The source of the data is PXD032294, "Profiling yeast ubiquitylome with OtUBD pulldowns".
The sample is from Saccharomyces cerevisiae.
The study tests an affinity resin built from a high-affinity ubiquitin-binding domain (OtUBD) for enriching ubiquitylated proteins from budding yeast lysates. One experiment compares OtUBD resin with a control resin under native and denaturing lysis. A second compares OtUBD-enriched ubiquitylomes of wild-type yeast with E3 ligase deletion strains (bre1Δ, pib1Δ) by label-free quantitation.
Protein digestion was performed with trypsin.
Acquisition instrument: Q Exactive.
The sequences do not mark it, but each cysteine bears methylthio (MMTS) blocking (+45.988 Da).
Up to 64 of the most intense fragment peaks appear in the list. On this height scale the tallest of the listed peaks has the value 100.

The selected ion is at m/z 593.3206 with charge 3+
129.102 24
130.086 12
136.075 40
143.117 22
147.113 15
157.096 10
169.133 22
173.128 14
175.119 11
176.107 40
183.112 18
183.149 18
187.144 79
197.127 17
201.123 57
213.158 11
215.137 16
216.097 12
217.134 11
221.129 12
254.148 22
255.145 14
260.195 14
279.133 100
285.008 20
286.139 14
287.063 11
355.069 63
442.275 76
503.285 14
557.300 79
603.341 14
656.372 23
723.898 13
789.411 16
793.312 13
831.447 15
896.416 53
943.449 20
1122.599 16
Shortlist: {"VTMGVITGDILVDGIPR and a sodium ion in place of a proton (+21.982 Da), position not fixed by the fragments": "possible"}
Observed mass: 1776.940 Da
Marked peaks:
m/z 175.12: y1
m/z 442.28: y4
m/z 557.30: y5
m/z 656.37: y6
m/z 723.90: y14++
m/z 789.41: y15++
m/z 201.12: b2
m/z 896.42: b9
m/z 1122.60: b11
m/z 255.15: y2-NH3
m/z 831.45: y16-NH3++
m/z 183.11: b2-H2O
m/z 173.13: a2
m/z 286.14: int DGI